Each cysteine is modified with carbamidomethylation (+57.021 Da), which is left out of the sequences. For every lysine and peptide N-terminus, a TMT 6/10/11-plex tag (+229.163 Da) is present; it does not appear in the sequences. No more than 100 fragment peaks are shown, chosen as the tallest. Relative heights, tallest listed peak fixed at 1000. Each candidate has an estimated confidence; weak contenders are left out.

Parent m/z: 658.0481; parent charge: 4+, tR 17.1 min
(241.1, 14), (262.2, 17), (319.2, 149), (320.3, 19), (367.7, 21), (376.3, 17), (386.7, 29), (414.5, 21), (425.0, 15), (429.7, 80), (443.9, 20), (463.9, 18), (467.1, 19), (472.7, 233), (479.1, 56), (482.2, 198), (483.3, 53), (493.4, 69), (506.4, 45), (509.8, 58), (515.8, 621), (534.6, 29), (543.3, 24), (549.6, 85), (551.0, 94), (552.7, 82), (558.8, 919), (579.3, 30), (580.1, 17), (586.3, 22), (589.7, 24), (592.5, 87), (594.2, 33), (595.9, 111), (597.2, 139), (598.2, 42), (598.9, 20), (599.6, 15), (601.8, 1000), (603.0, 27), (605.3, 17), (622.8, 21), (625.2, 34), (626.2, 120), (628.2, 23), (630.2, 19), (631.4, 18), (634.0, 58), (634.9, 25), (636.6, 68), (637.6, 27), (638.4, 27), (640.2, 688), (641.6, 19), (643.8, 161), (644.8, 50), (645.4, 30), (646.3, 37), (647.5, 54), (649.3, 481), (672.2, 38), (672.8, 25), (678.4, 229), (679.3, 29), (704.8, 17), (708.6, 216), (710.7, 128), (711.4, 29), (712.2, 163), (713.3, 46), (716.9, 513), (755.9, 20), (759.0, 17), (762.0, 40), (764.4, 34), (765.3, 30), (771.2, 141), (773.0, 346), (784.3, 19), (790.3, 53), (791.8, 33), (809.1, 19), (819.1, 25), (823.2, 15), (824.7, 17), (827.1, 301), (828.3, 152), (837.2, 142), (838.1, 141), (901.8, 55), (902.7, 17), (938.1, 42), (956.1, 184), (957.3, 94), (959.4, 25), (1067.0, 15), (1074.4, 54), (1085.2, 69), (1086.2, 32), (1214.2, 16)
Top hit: KFNHDGEEEEEDDDYGSR - confident, 99%
Mods: only the fixed ones | Chemical formula: C104[13C]8H163N27[15N]2O44 | Calculated mass: 2628.1618 Da | Precursor mass error: +0.6 ppm | From protein: Zinc finger CCCH domain-containing protein 14 (ZC3H14, Q6PJT7) | Location: 307-324 | Organism: Homo sapiens | Neutral mass: 2628.163 Da
Peaks accounted for:
601.8  b11+++
558.8  b10+++
640.2  b12+++
515.8  b9+++
716.9  b14+++
773.0  b9++
827.1  y7
678.4  b13+++
708.6  b8++
482.2  y4
956.1  y8
712.2  y6
643.8  b7++
319.2  y3
837.2  b10++
771.2  b15+++
597.2  y5
551.0  b5++
957.3  y8 isotope
1074.4  b14++
483.3  y4 isotope
713.3  y6 isotope
598.2  y5 isotope
672.2  y11++
959.4  b12++
543.3  y9++

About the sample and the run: Source organism: Homo sapiens. Experimental condition: run type: fraction series; material: hiPSC-derived pancreatic endocrine cells and adult pancreatic islets (mixed in TMT pool); extract: basic pH reversed-phase peptide fraction. The sample was digested using trypsin. Mass spectrometer Orbitrap Fusion, fragmentation CID. Fragment tolerance: 0.5 m/z.